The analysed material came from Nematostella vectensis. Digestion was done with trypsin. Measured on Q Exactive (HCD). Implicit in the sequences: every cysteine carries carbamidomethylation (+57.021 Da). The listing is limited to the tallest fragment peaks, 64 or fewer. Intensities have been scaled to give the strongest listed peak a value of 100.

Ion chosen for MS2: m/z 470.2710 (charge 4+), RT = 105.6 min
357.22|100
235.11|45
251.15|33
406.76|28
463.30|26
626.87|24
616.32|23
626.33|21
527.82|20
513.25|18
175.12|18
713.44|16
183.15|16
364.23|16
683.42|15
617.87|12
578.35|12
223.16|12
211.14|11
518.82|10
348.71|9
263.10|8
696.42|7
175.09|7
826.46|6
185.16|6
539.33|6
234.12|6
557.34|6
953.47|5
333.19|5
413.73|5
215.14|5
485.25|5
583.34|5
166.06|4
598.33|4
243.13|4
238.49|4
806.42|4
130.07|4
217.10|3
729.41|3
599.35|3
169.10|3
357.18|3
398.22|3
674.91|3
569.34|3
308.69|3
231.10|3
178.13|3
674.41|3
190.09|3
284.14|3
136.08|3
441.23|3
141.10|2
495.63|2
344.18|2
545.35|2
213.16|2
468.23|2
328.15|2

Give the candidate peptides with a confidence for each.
{"DFLHLPTEIVPATLRR": 0.99}

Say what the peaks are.
141.10 (int. PA-CO), 169.10 (int. PA), 175.12 (y1), 183.15 (int. LP-CO), 185.16 (int. IV-CO), 211.14 (int. LP), 213.16 (int. IV), 215.14 (int. TL), 223.16 (int. LH-CO), 231.10 (int. TE), 235.11 (a2), 238.49 (y6 3+), 243.13 (int. EI), 251.15 (int. LH), 263.10 (b2), 308.69 (y5 2+), 328.15 (int. PTE), 344.18 (int. TEI), 348.71 (y6-NH3 2+), 357.22 (y6 2+), 364.23 (int. LHL), 398.22 (int. FLH), 406.76 (y7 2+), 441.23 (int. LPTE), 463.30 (y8 2+), 468.23 (b8-H2O 2+), 513.25 (b4), 518.82 (y9-H2O 2+), 527.82 (y9 2+), 539.33 (y14 3+), 545.35 (y4), 569.34 (y10-H2O 2+), 578.35 (y10 2+), 598.33 (a5), 617.87 (y11-H2O 2+), 626.33 (b5), 626.87 (y11 2+), 674.41 (y12-H2O 2+), 674.91 (y12-H2O 2+ isotope), 683.42 (y12 2+), 696.42 (y6-NH3), 713.44 (y6), 806.42 (b7-H2O), 953.47 (b8)

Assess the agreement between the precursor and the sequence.
The expected m/z is 470.2704, making the error +1.4 ppm.

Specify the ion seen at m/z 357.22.
The m/z 357.22 peak is y6 2+, meaning the last 6 residues (PATLRR), charge 2+.

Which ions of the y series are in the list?
y1, y4, y5, y6, y7, y8, y9, y10, y11, y12 and y14.

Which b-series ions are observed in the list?
b2, b4, b5 and b8.